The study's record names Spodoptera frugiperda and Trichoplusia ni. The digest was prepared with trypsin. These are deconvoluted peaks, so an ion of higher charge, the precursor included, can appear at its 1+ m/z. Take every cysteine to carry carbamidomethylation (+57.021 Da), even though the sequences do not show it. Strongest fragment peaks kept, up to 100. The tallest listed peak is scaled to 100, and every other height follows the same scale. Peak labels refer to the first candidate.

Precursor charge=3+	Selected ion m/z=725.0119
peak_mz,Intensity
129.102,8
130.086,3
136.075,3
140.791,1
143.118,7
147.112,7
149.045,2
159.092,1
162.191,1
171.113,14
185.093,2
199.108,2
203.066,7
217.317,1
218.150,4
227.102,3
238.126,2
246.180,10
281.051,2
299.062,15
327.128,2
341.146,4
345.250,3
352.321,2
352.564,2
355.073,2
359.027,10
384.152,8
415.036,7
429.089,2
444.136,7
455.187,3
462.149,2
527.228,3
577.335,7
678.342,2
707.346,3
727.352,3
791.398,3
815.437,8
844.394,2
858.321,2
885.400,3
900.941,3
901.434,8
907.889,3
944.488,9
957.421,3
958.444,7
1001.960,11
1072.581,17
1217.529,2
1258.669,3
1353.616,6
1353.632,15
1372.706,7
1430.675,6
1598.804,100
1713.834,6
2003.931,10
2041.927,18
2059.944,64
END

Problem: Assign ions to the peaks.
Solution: {"147.112": "y1 +K", "246.180": "y2 +V", "345.250": "y3 +V", "577.335": "y5 +TM", "815.437": "y7 +TH", "944.488": "y8 +E", "1072.581": "y9 +K", "1258.669": "y10 +W", "1372.706": "y11 +N", "1598.804": "y13 +PE", "1713.834": "y14 +D", "900.941": "y15++ +S", "958.444": "y16++ +D", "1001.960": "y17++ +S", "2059.944": "y18 +G", "171.113": "b2 +IG", "129.102": "y1-H2O", "130.086": "y1-NH3", "678.342": "y11-NH3++", "791.398": "y13-NH3++", "2041.927": "y18-H2O", "143.118": "a2", "199.108": "int PE-CO", "203.066": "int SD", "227.102": "int PE", "341.146": "int PEN", "527.228": "int PENW", "159.092": "immonium W"}

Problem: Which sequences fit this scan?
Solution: IGSDSDPENWKETHTMVVK
Conf.: 0.99
Close rivals: -

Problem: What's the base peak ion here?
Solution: The peak at m/z 1598.804 is y13: the last 13 residues (PENWKETHTMVVK), charge 1+.

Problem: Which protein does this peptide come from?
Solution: L-lactate dehydrogenase (LOC113506948, A0A5H1ZR53, Trichoplusia ni), residues 250 to 268.

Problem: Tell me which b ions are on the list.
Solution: b2.

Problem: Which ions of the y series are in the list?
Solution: y1, y2, y3, y5, y7, y8, y9, y10, y11, y13, y14, y15, y16, y17 and y18.